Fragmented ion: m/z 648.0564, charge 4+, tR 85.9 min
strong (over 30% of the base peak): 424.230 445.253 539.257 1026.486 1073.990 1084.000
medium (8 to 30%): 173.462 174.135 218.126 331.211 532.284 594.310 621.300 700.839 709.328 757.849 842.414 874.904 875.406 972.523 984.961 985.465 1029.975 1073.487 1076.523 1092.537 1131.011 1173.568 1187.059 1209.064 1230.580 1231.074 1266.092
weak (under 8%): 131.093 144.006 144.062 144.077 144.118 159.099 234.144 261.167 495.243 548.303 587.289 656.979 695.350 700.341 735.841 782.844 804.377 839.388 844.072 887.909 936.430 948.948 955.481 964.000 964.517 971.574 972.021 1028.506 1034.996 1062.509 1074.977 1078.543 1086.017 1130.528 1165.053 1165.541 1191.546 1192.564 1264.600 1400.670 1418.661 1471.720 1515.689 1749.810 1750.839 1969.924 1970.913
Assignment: RSYDVPPPPM[+15.9949]EPDHPFYSNISK (confident)
Chemical formula: C117H169N29O36S
Theoretical neutral mass: 2588.2006 Da
Intensity explained: 73%
Bonds covered: 15 of 21
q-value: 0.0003
Protein's organism: Mus musculus
Fragment assignments: 131.09 [z1], 174.14 [c1], 218.13 [z2], 234.14 [y2], 261.17 [c2], 331.21 [z3], 424.23 [c3], 445.25 [z4], 532.28 [z5], 539.26 [c4], 548.30 [y5], 587.29 [c10^2], 695.35 [z6], 700.34 [c12^2], 700.84 [c12^2+i], 709.33 [z12^2], 757.85 [c13^2], 782.84 [z13^2], 842.41 [z7], 874.90 [c15^2], 875.41 [c15^2+i], 955.48 [y8], 1026.49 [z18^2], 1029.98 [c17^2], 1073.49 [c18^2], 1073.99 [c18^2+i], 1076.52 [z9], 1084.00 [z19^2], 1165.54 [z20^2], 1173.57 [c10], 1187.06 [c20^2], 1191.55 [z10], 1192.56 [z10+H], 1230.58 [c21^2], 1231.07 [c21^2+i], 1418.66 [z12+H]

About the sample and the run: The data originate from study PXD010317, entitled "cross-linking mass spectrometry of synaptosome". Source organism: Mus musculus. Cleavage enzyme: trypsin. Recorded with ETD fragmentation (instrument: LTQ Orbitrap Elite).